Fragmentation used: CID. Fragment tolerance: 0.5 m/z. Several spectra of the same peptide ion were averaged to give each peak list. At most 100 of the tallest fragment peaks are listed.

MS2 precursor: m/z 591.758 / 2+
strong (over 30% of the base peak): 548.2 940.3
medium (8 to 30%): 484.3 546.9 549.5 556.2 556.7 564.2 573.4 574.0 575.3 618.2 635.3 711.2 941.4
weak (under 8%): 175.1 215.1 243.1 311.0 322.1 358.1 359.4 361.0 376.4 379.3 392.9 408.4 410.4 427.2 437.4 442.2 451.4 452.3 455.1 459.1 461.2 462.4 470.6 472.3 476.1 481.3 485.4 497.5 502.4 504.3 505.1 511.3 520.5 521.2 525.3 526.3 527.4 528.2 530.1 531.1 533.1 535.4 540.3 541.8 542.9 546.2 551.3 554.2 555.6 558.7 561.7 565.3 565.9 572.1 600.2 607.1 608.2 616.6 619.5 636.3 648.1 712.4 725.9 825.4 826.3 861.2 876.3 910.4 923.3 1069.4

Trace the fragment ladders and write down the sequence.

The uncharged mass of the precursor at m/z 591.758 (2+) is 1181.501 Da.

With water plus a proton (19.018) as the starting point, the y ladder from the C-terminus reads:
y1 175.1: +156.1 = R
y2 322.1: +147.0 = maybe F, or M(+15.99)
y4 548.2: +226.1 = perhaps E + P, or L/I + L/I (order unknown)
y5 711.2: +163.0 = Y
y6 825.4: +114.2 = N
y7 940.3: +114.9 = D
y8 1069.4: +129.1 = E
Gap from the last y ion to MH+: 113.1 = L/I

Here is the b series, read from the N-terminus and starting from a proton (1.007):
b2 243.1: +242.1 = perhaps E + L/I, or K/Q + N (order unknown)
b3 358.1: +115.0 = D
b4 472.3: +114.2 = N
b5 635.3: +163.0 = Y
b7 861.2: +225.9 = perhaps E + P, or L/I + L/I (order unknown)
Mass difference, last b ion to MH+ minus H2O: 303.3 = perhaps F + R, or M(+15.99) + R (order unknown)

Partial sequence: LEDNY(225.9 Da)(147.0 Da)R. L stands for leucine or isoleucine, which have the same mass.

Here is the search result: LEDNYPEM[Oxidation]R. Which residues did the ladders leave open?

225.9 = PE (calculated 226.095)
147.0 = M[Oxidation] (calculated 147.035)
Whole peptide: calculated 1181.502 Da, measured 1181.501.

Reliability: 99%
Marked peaks: [(175.1, "y1"), (215.1, "a2"), (243.1, "b2"), (322.1, "y2"), (358.1, "b3"), (455.1, "b4-NH3"), (472.3, "b4"), (548.2, "y4"), (618.2, "b5-NH3"), (635.3, "b5"), (636.3, "b5 M+1"), (711.2, "y5"), (825.4, "y6"), (826.3, "y6 M+1"), (861.2, "b7"), (923.3, "y7-NH3"), (940.3, "y7"), (941.4, "y7 M+1"), (1069.4, "y8")]